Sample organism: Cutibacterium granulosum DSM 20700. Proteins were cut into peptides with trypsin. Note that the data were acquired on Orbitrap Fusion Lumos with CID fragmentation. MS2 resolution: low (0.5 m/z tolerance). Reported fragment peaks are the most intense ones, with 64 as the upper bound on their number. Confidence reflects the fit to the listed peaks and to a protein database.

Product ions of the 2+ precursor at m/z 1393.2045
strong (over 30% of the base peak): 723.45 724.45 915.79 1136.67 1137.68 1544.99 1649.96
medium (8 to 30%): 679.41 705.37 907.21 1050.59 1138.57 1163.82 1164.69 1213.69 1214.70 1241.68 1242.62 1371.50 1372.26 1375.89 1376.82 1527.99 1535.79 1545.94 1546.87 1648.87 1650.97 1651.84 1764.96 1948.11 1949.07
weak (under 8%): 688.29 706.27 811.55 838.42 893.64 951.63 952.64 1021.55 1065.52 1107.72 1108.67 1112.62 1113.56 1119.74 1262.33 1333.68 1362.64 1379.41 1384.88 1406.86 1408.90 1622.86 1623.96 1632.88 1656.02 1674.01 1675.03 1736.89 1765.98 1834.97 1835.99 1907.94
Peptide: VYYSGLGTDREPNAVLVIDTTGSTTR - 99%
Calculated monoisotopic mass: 2784.3930 Da
Backbone bonds with an ion: 10 of 25
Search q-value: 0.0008
Source protein: Xaa-Pro aminopeptidase (L860_08150, A0A9X5LT07)
Organism: Cutibacterium granulosum
Cleavage: one end was not made by the enzyme
Residues the ladder does not order: V1-Y2, Y3-D9, P12-N13, A14-V15, T20-R26
Ion assignments: 723.45: y7; 915.79: y17(2+); 724.45: y7+i; 1544.99: y15; 1545.94: y15+i; 1241.68: b11; 1242.62: b11+i; 1949.07: b18+i; 1213.69: a11; 1050.59: y10; 1948.11: b18; 1163.82: y11; 705.37: y7-H2O; 1675.03: y16+i; 1112.62: b10; 1623.96: b15+i; 1674.01: y16; 951.63: y9; 1656.02: y16-H2O; 1834.97: b17; 1113.56: b10+i; 1835.99: b17+i; 1622.86: b15; 838.42: y8; 1333.68: y13; 1262.33: y24(2+)